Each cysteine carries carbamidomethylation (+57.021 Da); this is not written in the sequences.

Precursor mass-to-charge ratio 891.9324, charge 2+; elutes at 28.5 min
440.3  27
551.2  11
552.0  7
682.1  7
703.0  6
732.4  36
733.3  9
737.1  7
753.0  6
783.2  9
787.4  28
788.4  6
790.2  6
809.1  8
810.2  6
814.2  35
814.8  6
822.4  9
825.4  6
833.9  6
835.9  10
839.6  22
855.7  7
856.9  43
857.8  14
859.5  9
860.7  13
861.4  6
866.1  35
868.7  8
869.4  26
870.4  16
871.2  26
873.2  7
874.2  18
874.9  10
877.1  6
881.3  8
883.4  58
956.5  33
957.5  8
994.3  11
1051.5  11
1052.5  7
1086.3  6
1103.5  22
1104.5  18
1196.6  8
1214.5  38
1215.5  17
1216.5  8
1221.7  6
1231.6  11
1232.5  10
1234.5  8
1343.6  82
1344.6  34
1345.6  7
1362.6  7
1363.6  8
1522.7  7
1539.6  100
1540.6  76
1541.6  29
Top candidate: GVYTMQFSHYEPVPK
How sure: firm, 99%
Modifications: none
Molecular formula: C83H119N19O23S
Precursor error: +3.1 ppm
Intensity explained: 55%
Backbone bonds with an ion: 10 of 14
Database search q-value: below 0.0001
Neutral mass: 1781.850 Da
Residues the ladder does not order: G1-V2, Y3-T4, P12-V13, P14-K15
Peak annotations: y4 = 440.3 | y5-H2O = 551.2 | y6 or y12++ = 732.4 | y13++ = 814.2 | y7 = 869.4 | y7 isotope = 870.4 | y8 = 956.5 | y8 isotope = 957.5 | b9 = 1051.5 | b9 isotope = 1052.5 | y9 = 1103.5 | y9 isotope = 1104.5 | b10-H2O = 1196.6 | b10 = 1214.5 | b10 isotope = 1215.5 | y10 = 1231.6 | y10 isotope = 1232.5 | b11 = 1343.6 | b11 isotope = 1344.6 | y11 = 1362.6 | b13-NH3 = 1522.7 | b13 = 1539.6 | b13 isotope = 1540.6

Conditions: Sample source (organism): Eubacterium limosum. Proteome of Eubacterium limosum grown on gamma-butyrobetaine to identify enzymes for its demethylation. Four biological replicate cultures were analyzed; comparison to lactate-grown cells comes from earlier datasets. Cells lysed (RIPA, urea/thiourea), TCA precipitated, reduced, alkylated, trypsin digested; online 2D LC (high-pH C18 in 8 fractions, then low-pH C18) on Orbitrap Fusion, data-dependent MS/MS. Sample conditions: strain: ATCC 8486; genome: CP019962.1; material: cells; treatment: gamma-butyrobetaine as growth substrate; dose: 50 mM; medium: defined anaerobic low salt medium. The peptides result from digestion with trypsin. Instrument of acquisition: Orbitrap Fusion. Fragment masses are of low resolution, good to about 0.5 m/z.